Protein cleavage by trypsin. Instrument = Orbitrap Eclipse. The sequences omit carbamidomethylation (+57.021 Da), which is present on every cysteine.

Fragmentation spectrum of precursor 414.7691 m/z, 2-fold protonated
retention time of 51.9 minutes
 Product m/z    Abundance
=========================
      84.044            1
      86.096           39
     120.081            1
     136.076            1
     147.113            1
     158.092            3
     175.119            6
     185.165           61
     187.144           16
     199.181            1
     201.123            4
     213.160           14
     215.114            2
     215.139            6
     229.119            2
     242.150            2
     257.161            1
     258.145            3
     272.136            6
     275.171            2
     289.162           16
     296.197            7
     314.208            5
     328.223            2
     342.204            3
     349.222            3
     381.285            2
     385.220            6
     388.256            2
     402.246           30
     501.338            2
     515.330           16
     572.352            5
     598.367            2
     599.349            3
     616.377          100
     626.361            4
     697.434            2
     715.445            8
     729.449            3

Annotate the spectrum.
ion	m/z
y1	175.119
y3	289.162
y4	402.246
y5	515.330
y6	616.377
y7	715.445
b2	213.160
b3	314.208
y1-NH3	158.092
y2-NH3	215.114
y3-NH3	272.136
y4-NH3	385.220
y6-H2O	598.367
y6-NH3	599.349
y7-H2O	697.434
y7-H2O²⁺	349.222
b3-H2O	296.197
a2	185.165
TL-CO internal	187.144
VT internal	201.123
TL internal	215.139
TLL internal	328.223
imm(L/I)	86.096

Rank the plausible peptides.
LVTLLGGR
Reliability: 99%
Not ruled out: nothing close

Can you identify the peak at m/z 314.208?
What appears at m/z 314.208 is b3, namely the first 3 residues (LVT), charge 1+.

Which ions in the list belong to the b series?
b2 and b3.

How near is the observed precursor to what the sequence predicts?
The computed m/z is 414.7687; the error is therefore +0.9 ppm.

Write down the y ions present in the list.
y1, y3, y4, y5, y6 and y7.